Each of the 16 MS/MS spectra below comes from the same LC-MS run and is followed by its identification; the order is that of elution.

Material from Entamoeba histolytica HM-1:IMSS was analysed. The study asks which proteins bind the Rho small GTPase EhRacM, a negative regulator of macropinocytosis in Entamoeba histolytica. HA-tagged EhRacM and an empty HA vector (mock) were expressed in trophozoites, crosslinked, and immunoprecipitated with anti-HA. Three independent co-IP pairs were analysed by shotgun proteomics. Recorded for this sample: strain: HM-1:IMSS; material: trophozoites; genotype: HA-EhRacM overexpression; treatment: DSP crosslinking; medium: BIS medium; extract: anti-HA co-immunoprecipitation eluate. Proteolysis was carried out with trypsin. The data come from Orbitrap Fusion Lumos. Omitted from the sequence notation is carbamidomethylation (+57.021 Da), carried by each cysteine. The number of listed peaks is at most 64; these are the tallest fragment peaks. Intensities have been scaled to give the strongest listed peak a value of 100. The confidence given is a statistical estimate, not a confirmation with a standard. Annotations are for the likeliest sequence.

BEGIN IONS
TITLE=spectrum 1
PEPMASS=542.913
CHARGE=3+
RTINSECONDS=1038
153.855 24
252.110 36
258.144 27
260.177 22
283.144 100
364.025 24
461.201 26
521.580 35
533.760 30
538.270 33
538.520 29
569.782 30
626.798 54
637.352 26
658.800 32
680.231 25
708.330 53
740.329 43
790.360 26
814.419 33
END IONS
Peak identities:
- 258.144: y2-NH3
- 283.144: a2
- 521.580: prec-CH4SO+++
- 626.798: y10-CH4SO++
- 658.800: y10++
- 708.330: y11-CH4SO++
- 740.329: y11++
- 790.360: y6
Proposed peptide: FYNHM[Oxidation]KEEEQQK
Match probability: 90%
Other possibilities: none close
Mods: oxidation on M5
Backbone bonds with an ion: 3 of 11
Species: Entamoeba histolytica
Precursor neutral mass: 1625.717 Da

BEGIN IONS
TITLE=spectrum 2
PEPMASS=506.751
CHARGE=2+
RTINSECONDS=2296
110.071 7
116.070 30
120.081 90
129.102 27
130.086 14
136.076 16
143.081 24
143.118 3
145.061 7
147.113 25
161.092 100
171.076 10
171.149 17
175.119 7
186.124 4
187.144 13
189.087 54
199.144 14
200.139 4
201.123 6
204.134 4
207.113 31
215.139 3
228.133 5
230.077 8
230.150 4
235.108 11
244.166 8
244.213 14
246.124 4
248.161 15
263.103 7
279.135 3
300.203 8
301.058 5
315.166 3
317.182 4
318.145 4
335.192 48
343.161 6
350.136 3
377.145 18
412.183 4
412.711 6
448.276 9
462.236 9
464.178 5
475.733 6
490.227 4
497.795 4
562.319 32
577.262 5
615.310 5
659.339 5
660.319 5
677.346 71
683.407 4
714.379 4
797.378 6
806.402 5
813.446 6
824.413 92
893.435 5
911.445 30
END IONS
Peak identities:
- 120.081: imm. F
- 129.102: y1-H2O
- 130.086: y1-NH3
- 147.113: y1
- 161.092: a2
- 171.076: b2-H2O
- 189.087: b2
- 200.139: int(NI-CO)
- 201.123: int(IS)
- 207.113: int(SF-CO)
- 228.133: int(NI)
- 230.077: int(DN)
- 230.150: y2-H2O
- 235.108: int(SF)
- 248.161: y2
- 263.103: int(FD)
- 315.166: int(NIS)
- 317.182: y3-H2O
- 318.145: b3-H2O
- 335.192: y3
- 343.161: int(DNI)
- 350.136: int(SFD)
- 377.145: int(FDN)
- 412.711: y7++
- 448.276: y4
- 464.178: int(SFDN)
- 490.227: int(FDNI)
- 562.319: y5
- 659.339: y6-H2O
- 660.319: y6-NH3
- 677.346: y6
- 806.402: y7-H2O
- 824.413: y7
- 893.435: y8-H2O
- 911.445: y8
Proposed peptide: TSFDNISTK
Match probability: 99%
Other possibilities: none close
Mods: none
Backbone bonds with an ion: 8 of 8
Precursor neutral mass: 1011.487 Da

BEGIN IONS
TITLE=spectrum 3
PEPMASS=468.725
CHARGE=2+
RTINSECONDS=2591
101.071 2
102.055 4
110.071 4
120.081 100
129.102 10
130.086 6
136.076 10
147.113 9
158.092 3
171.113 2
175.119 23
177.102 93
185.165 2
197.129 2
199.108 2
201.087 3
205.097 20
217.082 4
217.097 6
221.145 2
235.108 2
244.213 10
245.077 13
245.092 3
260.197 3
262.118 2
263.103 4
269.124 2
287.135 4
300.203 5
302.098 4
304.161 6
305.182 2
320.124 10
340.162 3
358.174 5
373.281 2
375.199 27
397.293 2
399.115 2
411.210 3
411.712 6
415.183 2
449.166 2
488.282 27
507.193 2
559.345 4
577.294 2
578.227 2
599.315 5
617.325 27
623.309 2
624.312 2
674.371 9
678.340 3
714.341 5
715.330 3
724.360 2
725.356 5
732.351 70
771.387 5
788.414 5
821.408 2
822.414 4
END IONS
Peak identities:
- 102.055: imm. E
- 120.081: imm. F
- 158.092: y1-NH3
- 175.119: y1
- 177.102: a2
- 201.087: int(AE)
- 205.097: b2
- 217.082: int(DE-CO)
- 235.108: int(FD-CO)
- 245.077: int(DE)
- 263.103: int(FD)
- 287.135: y2-NH3
- 304.161: y2
- 320.124: b3
- 358.174: y3-NH3
- 375.199: y3
- 449.166: b4
- 488.282: y4
- 599.315: y5-H2O
- 617.325: y5
- 714.341: y6-H2O
- 715.330: y6-NH3
- 732.351: y6
Proposed peptide: GFDEIAER
Match probability: 99%
Other possibilities: none close
Mods: none
Backbone bonds with an ion: 6 of 7
Species: Entamoeba histolytica
Precursor neutral mass: 935.435 Da

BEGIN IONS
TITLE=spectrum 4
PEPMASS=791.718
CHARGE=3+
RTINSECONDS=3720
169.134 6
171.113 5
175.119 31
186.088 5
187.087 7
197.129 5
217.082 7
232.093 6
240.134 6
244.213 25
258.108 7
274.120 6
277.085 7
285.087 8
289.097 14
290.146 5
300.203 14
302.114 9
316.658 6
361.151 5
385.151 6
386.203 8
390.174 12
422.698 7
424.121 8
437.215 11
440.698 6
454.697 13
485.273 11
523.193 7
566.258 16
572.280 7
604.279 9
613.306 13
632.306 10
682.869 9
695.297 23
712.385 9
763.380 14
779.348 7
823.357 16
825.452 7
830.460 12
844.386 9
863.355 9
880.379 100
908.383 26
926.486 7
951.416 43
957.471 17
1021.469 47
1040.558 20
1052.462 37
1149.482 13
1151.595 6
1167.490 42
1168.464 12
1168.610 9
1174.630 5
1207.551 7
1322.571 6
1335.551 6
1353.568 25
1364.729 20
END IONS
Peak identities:
- 289.097: b3
- 523.193: b5
- 613.306: y6
- 682.869: y13++
- 712.385: y7
- 825.452: y8
- 1021.469: b19++
- 1040.558: y10
- 1151.595: y11-NH3
- 1168.610: y11
- 1364.729: y13
Proposed peptide: AGCYAVSWNPVQSQIVSGHANK
Match probability: 90%
Other possibilities: none close
Mods: only the fixed ones
Backbone bonds with an ion: 9 of 21
Species: Entamoeba histolytica
Precursor neutral mass: 2372.132 Da

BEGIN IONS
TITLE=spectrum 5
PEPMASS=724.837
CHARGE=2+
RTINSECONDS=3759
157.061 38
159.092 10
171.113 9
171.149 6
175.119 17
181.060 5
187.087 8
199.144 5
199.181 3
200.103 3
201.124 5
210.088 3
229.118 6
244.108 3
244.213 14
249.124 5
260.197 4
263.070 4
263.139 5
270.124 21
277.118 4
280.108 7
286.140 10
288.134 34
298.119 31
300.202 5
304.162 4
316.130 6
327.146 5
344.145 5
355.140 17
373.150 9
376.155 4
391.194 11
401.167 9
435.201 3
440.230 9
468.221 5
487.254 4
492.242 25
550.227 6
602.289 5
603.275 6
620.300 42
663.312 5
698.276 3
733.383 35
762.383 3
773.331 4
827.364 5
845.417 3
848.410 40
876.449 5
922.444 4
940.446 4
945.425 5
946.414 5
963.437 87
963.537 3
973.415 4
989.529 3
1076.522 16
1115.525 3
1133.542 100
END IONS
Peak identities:
- 159.092: imm. W
- 171.113: int(GL)
- 175.119: y1
- 201.124: int(LD-CO)
- 229.118: int(LD)
- 244.108: int(WG)
- 286.140: int(GLD)
- 288.134: a2
- 298.119: b2-H2O
- 304.162: y2
- 316.130: b2
- 344.145: int(LDD)
- 355.140: b3-H2O
- 373.150: b3
- 391.194: y3
- 401.167: int(GLDD)
- 468.221: b4-H2O
- 492.242: y4
- 602.289: y5-H2O
- 603.275: y5-NH3
- 620.300: y5
- 698.276: b6-H2O
- 733.383: y6
- 848.410: y7
- 945.425: y8-H2O
- 946.414: y8-NH3
- 963.437: y8
- 1076.522: y9
- 1115.525: y10-H2O
- 1133.542: y10
Proposed peptide: EWGLDDIQTSER
Match probability: 99%
Other possibilities: none close
Mods: none
Backbone bonds with an ion: 10 of 11
Species: Entamoeba histolytica
Precursor neutral mass: 1447.659 Da

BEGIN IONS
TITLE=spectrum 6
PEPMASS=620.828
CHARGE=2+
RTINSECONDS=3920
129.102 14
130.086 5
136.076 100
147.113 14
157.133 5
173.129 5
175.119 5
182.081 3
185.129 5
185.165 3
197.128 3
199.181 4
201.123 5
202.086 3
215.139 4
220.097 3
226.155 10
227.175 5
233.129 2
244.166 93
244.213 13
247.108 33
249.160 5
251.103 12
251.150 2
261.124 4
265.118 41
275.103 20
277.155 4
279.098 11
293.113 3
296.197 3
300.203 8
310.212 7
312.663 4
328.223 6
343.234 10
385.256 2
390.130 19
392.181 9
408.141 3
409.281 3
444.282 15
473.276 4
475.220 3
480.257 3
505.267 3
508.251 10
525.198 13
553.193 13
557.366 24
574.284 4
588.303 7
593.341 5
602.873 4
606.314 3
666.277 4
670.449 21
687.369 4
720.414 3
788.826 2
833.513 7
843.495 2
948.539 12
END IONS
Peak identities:
- 129.102: y1-H2O
- 130.086: y1-NH3
- 136.076: imm. Y
- 147.113: y1
- 173.129: int(TV-CO)
- 197.128: int(VP)
- 199.181: int(LI-CO)
- 201.123: int(TV)
- 215.139: int(IT)
- 226.155: y2-H2O
- 227.175: int(LI)
- 244.166: y2
- 249.160: int(YL-CO)
- 251.103: int(YD-CO)
- 265.118: a2
- 275.103: b2-H2O
- 277.155: int(YL)
- 279.098: int(YD)
- 293.113: b2
- 310.212: int(LIT-H2O)
- 328.223: int(LIT)
- 343.234: y3
- 390.130: b3-H2O
- 392.181: int(DYL)
- 408.141: b3
- 444.282: y4
- 505.267: int(DYLI)
- 553.193: b4-H2O
- 557.366: y5
- 666.277: b5-H2O
- 670.449: y6
- 833.513: y7
- 948.539: y8
Proposed peptide: EYDYLITVPK
Match probability: 99%
Other possibilities: none close
Mods: none
Backbone bonds with an ion: 8 of 9
Species: Entamoeba histolytica
Precursor neutral mass: 1239.641 Da

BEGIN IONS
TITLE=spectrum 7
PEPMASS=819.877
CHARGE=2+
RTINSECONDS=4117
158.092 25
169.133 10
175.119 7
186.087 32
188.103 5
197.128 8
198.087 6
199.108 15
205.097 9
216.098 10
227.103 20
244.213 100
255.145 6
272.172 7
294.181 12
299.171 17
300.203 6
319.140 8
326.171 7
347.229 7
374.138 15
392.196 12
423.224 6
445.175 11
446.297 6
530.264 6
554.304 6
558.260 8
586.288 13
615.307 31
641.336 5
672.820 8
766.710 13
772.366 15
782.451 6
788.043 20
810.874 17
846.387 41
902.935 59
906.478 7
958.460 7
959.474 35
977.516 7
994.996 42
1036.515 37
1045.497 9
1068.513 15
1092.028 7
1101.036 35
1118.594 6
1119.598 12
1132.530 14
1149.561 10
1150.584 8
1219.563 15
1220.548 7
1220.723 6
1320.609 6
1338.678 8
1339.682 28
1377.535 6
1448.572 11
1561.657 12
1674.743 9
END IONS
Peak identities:
- 205.097: b2
- 294.181: y2
- 319.140: b3
- 423.224: y3
- 558.260: y9-NH3++
- 586.288: y4
- 772.366: y5
- 810.874: prec-H2O++
- 958.460: y7
- 1045.497: y8
- 1132.530: y9
- 1219.563: y10
- 1320.609: y11
Proposed peptide: FGNTSSSSVWYEFK
Match probability: 90%
Other possibilities: none close
Mods: none
Backbone bonds with an ion: 10 of 13
Species: Entamoeba histolytica
Precursor neutral mass: 1637.739 Da
Looks chimeric with: NAIGYSDDIEIVSIK [z=2] - b2 186.087, b3 299.171, y3 347.229, y4 446.297, y10 1118.594, y12 1338.678

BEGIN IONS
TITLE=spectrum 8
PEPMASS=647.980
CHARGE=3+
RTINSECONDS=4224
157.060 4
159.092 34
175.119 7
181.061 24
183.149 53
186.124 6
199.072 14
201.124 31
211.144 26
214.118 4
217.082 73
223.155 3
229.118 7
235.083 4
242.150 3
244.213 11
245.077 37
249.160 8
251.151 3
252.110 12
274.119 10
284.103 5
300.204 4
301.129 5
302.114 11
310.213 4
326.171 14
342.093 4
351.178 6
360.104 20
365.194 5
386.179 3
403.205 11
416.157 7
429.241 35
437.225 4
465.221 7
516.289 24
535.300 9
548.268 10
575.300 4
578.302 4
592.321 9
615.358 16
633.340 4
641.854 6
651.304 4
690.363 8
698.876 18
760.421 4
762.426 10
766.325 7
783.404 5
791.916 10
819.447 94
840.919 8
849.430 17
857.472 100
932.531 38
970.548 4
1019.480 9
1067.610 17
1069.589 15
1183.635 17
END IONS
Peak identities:
- 159.092: imm. W
- 175.119: y1
- 186.124: int(NV-CO)
- 214.118: int(NV)
- 217.082: a2
- 223.155: int(HI-CO)
- 245.077: b2
- 251.151: int(HI)
- 252.110: int(NH)
- 274.119: int(DW-CO)
- 301.129: int(WN)
- 302.114: int(DW)
- 342.093: b3-H2O
- 351.178: int(VNH)
- 360.104: b3
- 365.194: int(NHI)
- 386.179: y3-NH3
- 403.205: y3
- 416.157: int(DWN)
- 465.221: int(NVNH)
- 516.289: y4
- 535.300: y9++
- 592.321: y10++
- 615.358: y5
- 633.340: y11-NH3++
- 641.854: y11++
- 690.363: y12-NH3++
- 698.876: y12++
- 762.426: y6
- 783.404: y13-NH3++
- 791.916: y13++
- 819.447: y7
- 840.919: y14-NH3++
- 849.430: y14++
- 932.531: y8
- 1069.589: y9
- 1183.635: y10
Proposed peptide: DEDWNVNHIGFVLNNR
Match probability: 99%
Other possibilities: none close
Mods: none
Backbone bonds with an ion: 13 of 15
Precursor neutral mass: 1940.918 Da
Looks chimeric with: DIPIPLVSAGADK [z=2] - b2 229.118, b3 326.171, y6 548.268, y8 760.421, y9 857.472, y11 1067.610

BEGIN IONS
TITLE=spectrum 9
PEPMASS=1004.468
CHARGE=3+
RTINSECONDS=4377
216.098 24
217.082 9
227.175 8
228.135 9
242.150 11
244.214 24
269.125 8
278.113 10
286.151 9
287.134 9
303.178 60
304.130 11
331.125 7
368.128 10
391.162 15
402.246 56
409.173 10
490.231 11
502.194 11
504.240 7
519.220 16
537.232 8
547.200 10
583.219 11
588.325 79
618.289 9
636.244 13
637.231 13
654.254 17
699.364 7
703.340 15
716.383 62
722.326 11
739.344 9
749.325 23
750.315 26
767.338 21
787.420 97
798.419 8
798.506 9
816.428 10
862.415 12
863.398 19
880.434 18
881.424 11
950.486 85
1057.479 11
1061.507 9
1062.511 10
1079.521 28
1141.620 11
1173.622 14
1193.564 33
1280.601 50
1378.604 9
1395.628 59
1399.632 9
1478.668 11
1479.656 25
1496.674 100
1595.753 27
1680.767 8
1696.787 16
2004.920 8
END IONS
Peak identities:
- 216.098: int(NT)
- 217.082: int(TD)
- 227.175: int(LI)
- 228.135: int(VQ)
- 242.150: int(IQ)
- 269.125: int(NTA-H2O)
- 278.113: int(YN)
- 286.151: y2-NH3
- 287.134: int(NTA)
- 303.178: y2
- 304.130: b3-CH4SO
- 331.125: int(SNE)
- 368.128: b3
- 402.246: y3
- 409.173: int(SGYT)
- 519.220: b5-CH4SO
- 583.219: b5
- 588.325: y4
- 636.244: b6-H2O
- 637.231: b6-NH3
- 654.254: b6
- 699.364: y5-NH3
- 703.340: b7-CH4SO
- 716.383: y5
- 739.344: a7
- 749.325: b7-H2O
- 750.315: b7-NH3
- 767.338: b7
- 787.420: y6
- 816.428: b8-CH4SO
- 862.415: b8-H2O
- 863.398: b8-NH3
- 950.486: y7
- 1057.479: y18-H2O++
- 1061.507: y8-H2O
- 1062.511: y8-H2O iso1
- 1079.521: y8
- 1193.564: y9
- 1280.601: y10
- 1378.604: y11-NH3
- 1395.628: y11
- 1478.668: y12-H2O
- 1479.656: y12-NH3
- 1496.674: y12
- 1595.753: y13
- 1696.787: y14
Proposed peptide: GM[Oxidation]YNTALIQSGYTVTDSNEYAQWVQR
Match probability: 99%
Other possibilities: none close
Mods: oxidation on M2
Backbone bonds with an ion: 17 of 25
Species: Entamoeba histolytica
Precursor neutral mass: 3010.382 Da

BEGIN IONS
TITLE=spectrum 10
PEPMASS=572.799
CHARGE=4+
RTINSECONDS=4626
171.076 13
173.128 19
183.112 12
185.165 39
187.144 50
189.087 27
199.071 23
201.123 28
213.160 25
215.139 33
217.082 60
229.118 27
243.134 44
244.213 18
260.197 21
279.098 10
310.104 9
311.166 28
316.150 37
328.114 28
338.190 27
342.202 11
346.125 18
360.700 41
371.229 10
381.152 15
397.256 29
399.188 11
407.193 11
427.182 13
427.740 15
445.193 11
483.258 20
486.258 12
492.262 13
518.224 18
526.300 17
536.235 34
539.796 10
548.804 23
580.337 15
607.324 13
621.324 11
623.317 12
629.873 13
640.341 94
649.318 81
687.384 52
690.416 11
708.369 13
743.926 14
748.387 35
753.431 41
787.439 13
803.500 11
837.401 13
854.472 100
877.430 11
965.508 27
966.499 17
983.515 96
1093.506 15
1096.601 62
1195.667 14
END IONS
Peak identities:
- 185.165: int(LV-CO)
- 187.144: int(TI-CO)
- 189.087: int(ES-CO)
- 199.071: int(ES-H2O)
- 201.123: int(VE-CO)
- 213.160: int(LV)
- 215.139: int(TI)
- 217.082: int(ES)
- 229.118: int(VE)
- 243.134: int(EL)
- 260.197: y2
- 279.098: b2
- 316.150: int(VES)
- 328.114: int(ESE-H2O)
- 342.202: int(ELV)
- 346.125: int(ESE)
- 371.229: int(KEL)
- 381.152: int(NEH)
- 397.256: y3
- 407.193: b3
- 427.740: y7++
- 445.193: int(VESE)
- 483.258: y8-H2O++
- 486.258: int(DKEL)
- 492.262: y8++
- 518.224: b4-H2O
- 526.300: y4
- 536.235: b4
- 539.796: y9-H2O++
- 548.804: y9++
- 621.324: a5
- 623.317: y5-NH3
- 640.341: y5
- 649.318: b5
- 748.387: b6
- 753.431: y6
- 854.472: y7
- 877.430: b7
- 965.508: y8-H2O
- 966.499: y8-NH3
- 983.515: y8
- 1093.506: b9
- 1096.601: y9
- 1195.667: y10
Proposed peptide: YDKELVESEVLETINEHLK
Match probability: 99%
Other possibilities: none close
Mods: none
Backbone bonds with an ion: 15 of 18
Species: Entamoeba histolytica
Precursor neutral mass: 2287.167 Da

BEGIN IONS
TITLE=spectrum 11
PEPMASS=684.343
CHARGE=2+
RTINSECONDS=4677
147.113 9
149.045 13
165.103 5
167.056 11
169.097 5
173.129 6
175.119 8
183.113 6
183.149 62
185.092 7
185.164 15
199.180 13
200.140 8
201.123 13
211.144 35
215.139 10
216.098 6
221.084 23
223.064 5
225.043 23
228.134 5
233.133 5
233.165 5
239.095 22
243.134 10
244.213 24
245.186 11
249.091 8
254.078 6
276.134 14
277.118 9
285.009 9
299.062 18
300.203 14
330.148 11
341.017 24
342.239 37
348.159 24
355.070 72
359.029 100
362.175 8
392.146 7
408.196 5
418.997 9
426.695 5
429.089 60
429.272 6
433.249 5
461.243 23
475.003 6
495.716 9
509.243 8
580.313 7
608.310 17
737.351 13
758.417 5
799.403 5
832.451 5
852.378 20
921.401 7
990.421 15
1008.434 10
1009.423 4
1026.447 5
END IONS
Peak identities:
- 173.129: a2
- 183.113: b2-H2O
- 201.123: b2
- 245.186: y2
- 330.148: b3-H2O
- 342.239: y3
- 348.159: b3
- 362.175: int(TM[Oxidation]I)
- 392.146: int(FED)
- 408.196: int(M[Oxidation]IF)
- 429.272: y4
- 433.249: a4
- 461.243: b4
- 509.243: int(TM[Oxidation]IF)
- 580.313: a5
- 608.310: b5
- 737.351: b6
- 852.378: b7
- 921.401: b8-H2O
- 1008.434: b9-H2O
- 1026.447: b9
Proposed peptide: VTM[Oxidation]IFEDSSPIL
Match probability: 99%
Other possibilities: none close
Mods: oxidation on M3
Backbone bonds with an ion: 9 of 11
Species: Entamoeba histolytica
Precursor neutral mass: 1366.671 Da

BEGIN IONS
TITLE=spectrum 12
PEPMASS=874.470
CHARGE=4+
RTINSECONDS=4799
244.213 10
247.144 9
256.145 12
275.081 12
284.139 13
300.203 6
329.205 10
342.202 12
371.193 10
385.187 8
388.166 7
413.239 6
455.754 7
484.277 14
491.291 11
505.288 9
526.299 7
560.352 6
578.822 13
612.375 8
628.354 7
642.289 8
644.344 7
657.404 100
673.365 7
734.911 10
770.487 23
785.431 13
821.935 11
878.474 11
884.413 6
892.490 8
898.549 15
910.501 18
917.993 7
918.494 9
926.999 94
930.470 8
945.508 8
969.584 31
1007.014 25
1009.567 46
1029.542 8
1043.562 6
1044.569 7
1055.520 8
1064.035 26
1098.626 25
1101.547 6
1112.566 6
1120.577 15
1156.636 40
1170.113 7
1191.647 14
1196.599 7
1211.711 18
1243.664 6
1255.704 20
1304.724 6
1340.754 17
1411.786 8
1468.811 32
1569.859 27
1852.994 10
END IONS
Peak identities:
- 247.144: int(VF)
- 256.145: int(PW-CO)
- 275.081: int(NC)
- 284.139: int(PW)
- 329.205: y6++
- 342.202: b3
- 371.193: int(LDAA)
- 385.187: int(PWT)
- 388.166: int(LNC)
- 413.239: b4
- 455.754: b9++
- 484.277: b5
- 505.288: b10++
- 560.352: y5
- 578.822: b11++
- 612.375: b6
- 628.354: b12++
- 642.289: int(PWTGAE)
- 644.344: int(PNSVFV)
- 657.404: y6
- 734.911: y14++
- 770.487: y7
- 785.431: y15++
- 821.935: b15++
- 878.474: y16++
- 892.490: b9-H2O
- 898.549: y8
- 910.501: b9
- 917.993: y17-H2O++
- 918.494: y17-NH3++
- 926.999: y17++
- 969.584: y9
- 1007.014: y18++
- 1009.567: b10
- 1055.520: y19-NH3++
- 1064.035: y19++
- 1098.626: y10
- 1120.577: y20++
- 1156.636: b11
- 1170.113: y21++
- 1211.711: y11
- 1255.704: b12
- 1340.754: y12
- 1411.786: y13
- 1468.811: y14
- 1569.859: y15
- 1852.994: y17
Proposed peptide: LLDAAKPNSVFVLNCPWTGAELEAQLPGSLKR
Match probability: 99%
Other possibilities: none close
Mods: only the fixed ones
Backbone bonds with an ion: 23 of 31
Species: Entamoeba histolytica
Precursor neutral mass: 3493.851 Da

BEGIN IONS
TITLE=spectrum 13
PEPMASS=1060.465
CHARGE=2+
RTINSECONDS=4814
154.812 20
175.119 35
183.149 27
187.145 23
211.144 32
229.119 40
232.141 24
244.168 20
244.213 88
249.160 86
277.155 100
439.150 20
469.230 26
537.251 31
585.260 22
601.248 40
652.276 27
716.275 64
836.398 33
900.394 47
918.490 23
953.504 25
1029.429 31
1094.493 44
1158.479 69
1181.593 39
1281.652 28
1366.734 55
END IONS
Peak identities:
- 249.160: a2
- 277.155: b2
- 537.251: y4-CH4SO
- 601.248: y4
- 652.276: y5-CH4SO
- 716.275: y5
- 836.398: y7-CH4SO
- 900.394: y7
- 1029.429: y8
- 1158.479: y9
Proposed peptide: LYLDNDDIEEAIDCM[Oxidation]FK
Match probability: 90%
Other possibilities: none close
Mods: oxidation on M15
Backbone bonds with an ion: 6 of 16
Precursor neutral mass: 2118.915 Da

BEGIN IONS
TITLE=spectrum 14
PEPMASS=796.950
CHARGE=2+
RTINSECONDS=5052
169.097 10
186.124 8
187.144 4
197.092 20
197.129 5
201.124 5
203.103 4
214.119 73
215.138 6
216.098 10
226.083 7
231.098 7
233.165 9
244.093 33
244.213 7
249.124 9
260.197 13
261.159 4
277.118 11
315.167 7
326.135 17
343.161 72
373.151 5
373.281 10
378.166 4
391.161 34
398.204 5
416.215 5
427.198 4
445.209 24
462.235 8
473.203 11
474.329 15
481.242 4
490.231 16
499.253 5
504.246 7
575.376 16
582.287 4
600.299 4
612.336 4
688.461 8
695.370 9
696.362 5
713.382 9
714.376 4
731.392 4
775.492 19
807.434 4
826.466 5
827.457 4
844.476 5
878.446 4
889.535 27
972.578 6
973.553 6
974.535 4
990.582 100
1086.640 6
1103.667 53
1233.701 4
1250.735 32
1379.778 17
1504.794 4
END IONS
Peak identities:
- 186.124: a2
- 187.144: int(IT-CO)
- 197.092: b2-NH3
- 197.129: int(IT-H2O)
- 201.124: int(SL)
- 203.103: int(TT)
- 214.119: b2
- 215.138: int(IT)
- 216.098: int(TN)
- 226.083: int(NE-H2O)
- 233.165: int(FI-CO)
- 244.093: int(NE)
- 249.124: int(EF-CO)
- 260.197: y2
- 261.159: int(FI)
- 277.118: int(EF)
- 315.167: a3
- 326.135: b3-NH3
- 343.161: b3
- 373.151: int(NEF-H2O)
- 373.281: y3
- 391.161: int(NEF)
- 416.215: int(ITNS)
- 462.235: a4
- 473.203: b4-NH3
- 474.329: y4
- 490.231: b4
- 504.246: int(NEFI)
- 575.376: y5
- 688.461: y6
- 775.492: y7
- 889.535: y8
- 972.578: y9-H2O
- 973.553: y9-NH3
- 990.582: y9
- 1086.640: y10-NH3
- 1103.667: y10
- 1233.701: y11-NH3
- 1250.735: y11
- 1379.778: y12
Proposed peptide: VNEFITNSLTTLLK
Match probability: 99%
Other possibilities: none close
Mods: none
Backbone bonds with an ion: 11 of 13
Species: Entamoeba histolytica
Precursor neutral mass: 1591.885 Da

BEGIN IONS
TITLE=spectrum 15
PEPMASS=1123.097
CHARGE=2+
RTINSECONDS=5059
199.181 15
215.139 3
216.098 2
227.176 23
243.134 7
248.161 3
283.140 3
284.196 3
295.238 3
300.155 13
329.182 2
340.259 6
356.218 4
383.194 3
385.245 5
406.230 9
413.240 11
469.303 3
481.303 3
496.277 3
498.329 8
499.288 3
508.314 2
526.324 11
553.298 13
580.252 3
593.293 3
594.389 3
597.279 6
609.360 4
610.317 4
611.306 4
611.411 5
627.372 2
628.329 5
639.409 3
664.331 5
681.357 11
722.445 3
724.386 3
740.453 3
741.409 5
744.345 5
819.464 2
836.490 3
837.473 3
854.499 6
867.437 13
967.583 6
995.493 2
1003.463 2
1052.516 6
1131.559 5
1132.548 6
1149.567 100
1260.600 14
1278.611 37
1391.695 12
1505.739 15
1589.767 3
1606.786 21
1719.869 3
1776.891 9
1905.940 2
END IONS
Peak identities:
- 199.181: a2
- 215.139: int(LT)
- 216.098: int(TN)
- 227.176: b2
- 243.134: int(LE)
- 248.161: y2
- 283.140: int(PGQ)
- 300.155: int(LEG)
- 329.182: int(LTN)
- 340.259: b3
- 356.218: int(ILE)
- 406.230: y4
- 413.240: int(ILEG)
- 469.303: b4
- 498.329: a5
- 508.314: b5-H2O
- 526.324: b5
- 553.298: y5
- 597.279: int(PGQWQ)
- 611.411: a6
- 639.409: b6
- 664.331: y6-NH3
- 681.357: y6
- 722.445: b7-H2O
- 740.453: b7
- 744.345: int(PGQWQF)
- 836.490: b8-H2O
- 837.473: b8-NH3
- 854.499: b8
- 867.437: y7
- 967.583: b9
- 995.493: y8
- 1052.516: y9
- 1131.559: y10-H2O
- 1132.548: y10-NH3
- 1149.567: y10
- 1260.600: y11-H2O
- 1278.611: y11
- 1391.695: y12
- 1505.739: y13
- 1589.767: y14-NH3
- 1606.786: y14
- 1719.869: y15
- 1776.891: y16
- 1905.940: y17
Proposed peptide: LILEGLTNIEPGQWQFGTTK
Match probability: 99%
Other possibilities: none close
Mods: none
Backbone bonds with an ion: 16 of 19
Species: Entamoeba histolytica
Precursor neutral mass: 2244.179 Da

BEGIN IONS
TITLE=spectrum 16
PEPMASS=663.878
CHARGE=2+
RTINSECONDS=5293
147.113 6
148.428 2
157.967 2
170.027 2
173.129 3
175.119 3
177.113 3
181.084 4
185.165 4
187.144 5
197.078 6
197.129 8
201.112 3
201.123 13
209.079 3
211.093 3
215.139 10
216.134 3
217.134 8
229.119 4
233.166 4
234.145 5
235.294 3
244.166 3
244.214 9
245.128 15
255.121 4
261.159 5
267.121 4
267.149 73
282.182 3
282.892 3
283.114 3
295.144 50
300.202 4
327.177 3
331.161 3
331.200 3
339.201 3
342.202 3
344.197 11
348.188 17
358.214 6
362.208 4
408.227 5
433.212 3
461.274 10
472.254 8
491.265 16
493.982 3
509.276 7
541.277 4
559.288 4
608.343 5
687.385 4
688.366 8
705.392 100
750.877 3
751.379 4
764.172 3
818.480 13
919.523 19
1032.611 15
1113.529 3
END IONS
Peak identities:
- 147.113: y1
- 187.144: int(IT-CO)
- 197.129: int(IT-H2O)
- 215.139: int(IT)
- 216.134: y2-H2O
- 217.134: int(PF-CO)
- 233.166: int(FI-CO)
- 234.145: y2
- 245.128: int(PF)
- 261.159: int(FI)
- 267.149: a2
- 295.144: b2
- 331.161: y3-NH3
- 344.197: y6-H2O++
- 348.188: y3
- 358.214: int(IPF)
- 362.208: int(FIT)
- 408.227: b3
- 461.274: y4
- 472.254: int(PFIN)
- 491.265: b4-H2O
- 509.276: b4
- 559.288: int(PFINS)
- 608.343: y5
- 687.385: y6-H2O
- 688.366: y6-NH3
- 705.392: y6
- 818.480: y7
- 919.523: y8
- 1032.611: y9
Proposed peptide: FFITIPFINSK
Match probability: 99%
Other possibilities: none close
Mods: none
Backbone bonds with an ion: 9 of 10
Species: Entamoeba histolytica
Precursor neutral mass: 1325.741 Da